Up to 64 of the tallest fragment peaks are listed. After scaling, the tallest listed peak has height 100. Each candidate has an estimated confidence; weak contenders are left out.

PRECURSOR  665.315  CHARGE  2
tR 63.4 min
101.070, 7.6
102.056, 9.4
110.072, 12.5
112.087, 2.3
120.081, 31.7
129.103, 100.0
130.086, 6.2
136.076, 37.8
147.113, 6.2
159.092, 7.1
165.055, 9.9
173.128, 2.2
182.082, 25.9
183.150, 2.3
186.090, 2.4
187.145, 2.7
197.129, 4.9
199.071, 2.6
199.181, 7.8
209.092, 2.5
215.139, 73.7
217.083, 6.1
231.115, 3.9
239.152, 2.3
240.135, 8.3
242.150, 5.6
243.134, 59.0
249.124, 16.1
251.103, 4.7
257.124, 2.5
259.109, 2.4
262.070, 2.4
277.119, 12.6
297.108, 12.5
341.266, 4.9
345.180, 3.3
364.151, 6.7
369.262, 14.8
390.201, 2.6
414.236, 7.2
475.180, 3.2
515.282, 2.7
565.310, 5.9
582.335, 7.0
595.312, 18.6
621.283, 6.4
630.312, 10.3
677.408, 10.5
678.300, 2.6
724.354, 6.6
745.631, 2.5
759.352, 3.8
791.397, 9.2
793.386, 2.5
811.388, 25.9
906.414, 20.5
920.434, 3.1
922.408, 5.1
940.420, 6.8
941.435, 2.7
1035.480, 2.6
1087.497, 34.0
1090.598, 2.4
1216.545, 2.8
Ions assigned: {"182.082": "y1", "297.108": "y2", "595.312": "y5", "724.354": "y6", "811.388": "y7", "940.420": "y8", "1087.497": "y9", "1216.545": "y10", "243.134": "b2", "390.201": "b3", "920.434": "b8", "793.386": "y7-18", "922.408": "y8-18", "215.139": "a2", "199.071": "int(ES-18)", "217.083": "int(ES)", "249.124": "int(EF-28)", "259.109": "int(EF-18)", "277.119": "int(EF)", "345.180": "int(SEK)", "364.151": "int(FES)", "414.236": "int(KGLD)", "102.056": "immonium E", "120.081": "immonium F", "136.076": "immonium Y"}
Peptide call: IEFESEKGLDY
Match confidence: firm, 99%
Modifications: none | Chemical formula: C60H88N12O22 | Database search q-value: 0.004 | Organism: Homo sapiens | Precursor neutral mass: 1328.615 Da

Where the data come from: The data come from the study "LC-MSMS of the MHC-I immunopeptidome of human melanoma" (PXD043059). Organism(s): Homo sapiens. Experimental condition: extract: MHC class I immunoprecipitated peptides. Undigested sample; no protease applied. Source instrument: orbitrap.